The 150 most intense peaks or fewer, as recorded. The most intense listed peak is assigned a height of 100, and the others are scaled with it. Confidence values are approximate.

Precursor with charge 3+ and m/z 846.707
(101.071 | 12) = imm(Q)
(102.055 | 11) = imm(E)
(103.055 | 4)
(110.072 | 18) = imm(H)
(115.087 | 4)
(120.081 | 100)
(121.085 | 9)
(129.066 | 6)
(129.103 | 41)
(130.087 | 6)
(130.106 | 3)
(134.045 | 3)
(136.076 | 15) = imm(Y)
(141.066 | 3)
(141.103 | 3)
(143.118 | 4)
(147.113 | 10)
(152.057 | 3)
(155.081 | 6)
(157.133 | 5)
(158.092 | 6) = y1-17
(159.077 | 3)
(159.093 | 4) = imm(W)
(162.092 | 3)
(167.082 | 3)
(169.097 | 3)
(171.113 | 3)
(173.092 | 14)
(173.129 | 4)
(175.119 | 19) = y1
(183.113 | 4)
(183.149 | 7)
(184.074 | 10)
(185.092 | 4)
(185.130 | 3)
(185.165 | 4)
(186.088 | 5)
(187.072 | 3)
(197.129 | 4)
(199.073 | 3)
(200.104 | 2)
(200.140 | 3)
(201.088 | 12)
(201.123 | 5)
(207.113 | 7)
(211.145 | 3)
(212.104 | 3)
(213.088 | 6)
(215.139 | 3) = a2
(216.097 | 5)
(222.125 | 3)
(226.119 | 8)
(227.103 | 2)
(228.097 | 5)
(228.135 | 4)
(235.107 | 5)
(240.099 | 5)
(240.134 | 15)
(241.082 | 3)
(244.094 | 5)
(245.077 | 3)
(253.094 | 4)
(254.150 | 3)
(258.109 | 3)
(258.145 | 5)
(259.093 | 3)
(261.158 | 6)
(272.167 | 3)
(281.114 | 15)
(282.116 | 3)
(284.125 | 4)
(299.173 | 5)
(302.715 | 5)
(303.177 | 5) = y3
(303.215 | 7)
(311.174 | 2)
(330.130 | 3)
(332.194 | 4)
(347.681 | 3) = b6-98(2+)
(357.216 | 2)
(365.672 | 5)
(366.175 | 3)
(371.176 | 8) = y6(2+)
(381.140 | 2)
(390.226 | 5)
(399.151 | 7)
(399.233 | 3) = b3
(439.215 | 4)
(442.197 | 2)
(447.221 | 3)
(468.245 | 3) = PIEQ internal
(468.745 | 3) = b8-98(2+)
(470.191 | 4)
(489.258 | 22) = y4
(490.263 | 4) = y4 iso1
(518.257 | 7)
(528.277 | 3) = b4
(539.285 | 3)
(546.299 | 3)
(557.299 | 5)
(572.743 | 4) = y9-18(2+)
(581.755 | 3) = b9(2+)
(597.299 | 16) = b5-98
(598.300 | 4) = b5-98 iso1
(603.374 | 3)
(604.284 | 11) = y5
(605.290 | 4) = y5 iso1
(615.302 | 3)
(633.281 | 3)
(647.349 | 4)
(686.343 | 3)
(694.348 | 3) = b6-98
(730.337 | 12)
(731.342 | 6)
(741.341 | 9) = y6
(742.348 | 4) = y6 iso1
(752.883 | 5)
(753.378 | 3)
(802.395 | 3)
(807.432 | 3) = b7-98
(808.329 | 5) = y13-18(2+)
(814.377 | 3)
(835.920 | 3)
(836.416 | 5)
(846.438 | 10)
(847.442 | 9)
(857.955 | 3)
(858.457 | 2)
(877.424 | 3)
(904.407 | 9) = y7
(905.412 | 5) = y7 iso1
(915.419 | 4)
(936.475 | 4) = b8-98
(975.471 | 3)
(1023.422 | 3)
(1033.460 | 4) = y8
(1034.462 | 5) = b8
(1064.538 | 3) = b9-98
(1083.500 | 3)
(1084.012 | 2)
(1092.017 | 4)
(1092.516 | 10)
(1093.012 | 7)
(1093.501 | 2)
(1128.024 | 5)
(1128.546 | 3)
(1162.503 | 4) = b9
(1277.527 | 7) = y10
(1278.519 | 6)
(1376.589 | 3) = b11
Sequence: LERES(+79.97)PIEQVDEEYHDWGAR [0.90]
PTMs: phosphorylation on S5
Elemental formula: C106H157N30O41P
Calculated monoisotopic mass: 2537.0860 Da
Share of listed intensity explained: 28%
From protein: TORC1 growth control complex subunit Kog1 (NCU00621, Q7SI31)
Organism: Neurospora crassa
Observed mass: 2537.099 Da
Residues whose order the peaks leave open: L1-R3, S5-E8, G18-A19

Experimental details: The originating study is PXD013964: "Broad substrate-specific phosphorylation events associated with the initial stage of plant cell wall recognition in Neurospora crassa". Species of origin: Neurospora crassa. Sample details: strain: FGSC 2489; genotype: wild type; medium: Vogel's salts, pre-grown on 2% sucrose; treatment: glucomannodextrins; dose: 2 mM; time: 2 minute; extract: IMAC phosphopeptide enrichment. Proteins were digested with trypsin. The instrument in this experiment was Q Exactive.